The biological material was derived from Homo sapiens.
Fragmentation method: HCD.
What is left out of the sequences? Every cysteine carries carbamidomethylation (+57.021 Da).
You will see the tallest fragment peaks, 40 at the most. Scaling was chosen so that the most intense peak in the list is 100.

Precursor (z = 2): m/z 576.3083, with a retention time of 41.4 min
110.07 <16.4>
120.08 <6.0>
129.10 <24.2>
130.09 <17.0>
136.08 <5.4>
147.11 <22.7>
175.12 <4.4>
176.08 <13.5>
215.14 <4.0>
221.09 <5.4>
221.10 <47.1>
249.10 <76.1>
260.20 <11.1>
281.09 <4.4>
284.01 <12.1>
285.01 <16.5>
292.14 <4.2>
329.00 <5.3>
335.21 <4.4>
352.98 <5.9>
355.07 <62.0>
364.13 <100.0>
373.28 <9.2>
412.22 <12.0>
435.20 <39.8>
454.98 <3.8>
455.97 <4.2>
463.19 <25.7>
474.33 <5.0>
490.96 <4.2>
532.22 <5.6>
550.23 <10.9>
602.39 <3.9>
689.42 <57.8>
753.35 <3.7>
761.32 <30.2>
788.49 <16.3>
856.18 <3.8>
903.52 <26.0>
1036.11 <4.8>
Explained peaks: 364.13 b3; 249.10 b2; 689.42 y6; 221.10 a2; 435.20 a4; 761.32 b7-18; 903.52 y8; 463.19 b4; 129.10 y1-18; 147.11 y1; 130.09 y1-17; 110.07 imm H; 788.49 y7; 260.20 y2; 550.23 b5; 373.28 y3; 532.22 b5-18; 474.33 y4; 215.14 TL internal; 602.39 y5
Candidate peptides: {"(-17.03)-QHDVSQTLLK": "99%"}
Molecular formula: C50H82N14O17; Calculated mass: 1150.5982 Da; Precursor error: +3.3 ppm; Intensity explained: 75%; Bonds covered: 8 of 9; Order not fixed by the main ion series: Q1-H2